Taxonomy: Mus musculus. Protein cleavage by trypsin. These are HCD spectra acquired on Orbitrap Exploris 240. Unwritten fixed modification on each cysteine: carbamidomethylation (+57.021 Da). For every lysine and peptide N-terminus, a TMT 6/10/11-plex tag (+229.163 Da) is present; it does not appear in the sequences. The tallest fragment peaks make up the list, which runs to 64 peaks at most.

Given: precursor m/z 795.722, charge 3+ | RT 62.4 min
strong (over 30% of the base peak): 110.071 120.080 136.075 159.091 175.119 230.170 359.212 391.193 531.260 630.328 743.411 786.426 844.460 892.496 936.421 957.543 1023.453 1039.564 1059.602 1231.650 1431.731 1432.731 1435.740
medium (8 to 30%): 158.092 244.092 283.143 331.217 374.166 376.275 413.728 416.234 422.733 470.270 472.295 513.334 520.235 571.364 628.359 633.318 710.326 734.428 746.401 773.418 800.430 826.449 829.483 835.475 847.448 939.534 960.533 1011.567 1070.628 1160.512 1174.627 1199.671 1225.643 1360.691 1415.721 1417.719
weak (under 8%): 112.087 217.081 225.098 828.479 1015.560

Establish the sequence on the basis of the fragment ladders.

For precursor m/z 795.722 and charge 3+: neutral mass 2384.144 Da.

We read the y series from the C-terminus, starting from water plus a proton (19.018):
y1 175.119: +156.101 = R
y ion 710.326: +535.207 = unidentified residues
y ion 936.421: +226.095 = possibly E + P
y ion 1023.453: +87.032 = S
y ion 1160.512: +137.059 = H
Last y -> MH+ (whole peptide): 1224.64 = unidentified residues

b ions read from the N-terminal end; the starting point is a proton (1.007):
b1 359.212: +358.205 = E with the terminal +229.16
b2 472.295: +113.083 = L/I
b3 571.364: +99.069 = V
b4 734.428: +163.064 = Y
b5 835.475: +101.047 = T
b6 892.496: +57.021 = G
b7 1039.564: +147.068 = F
b8 1225.643: +186.079 = W

These singly charged ions give only part of the sequence: ELVYTGFWHS[226.095 Da][535.207 Da]R. Each L may be isoleucine.

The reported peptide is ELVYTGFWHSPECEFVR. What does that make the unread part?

PE weighs 226.095, for the gap of 226.095.
C[Carbamidomethyl]EFV weighs 535.210, for the gap of 535.207.
The peptide's calculated mass is 2384.146 Da.

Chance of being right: 0.99
Ion assignments:
110.071 imm H
112.087 imm R-NH3
120.080 imm F
136.075 imm Y
158.092 y1-NH3
159.091 imm W
175.119 y1
230.170 tag ion
331.217 a1
359.212 b1
472.295 b2
571.364 b3
710.326 y5
734.428 b4
835.475 b5
892.496 b6
936.421 y7
1011.567 a7
1023.453 y8
1039.564 b7
1160.512 y9
1225.643 b8
1431.731 b10-H2O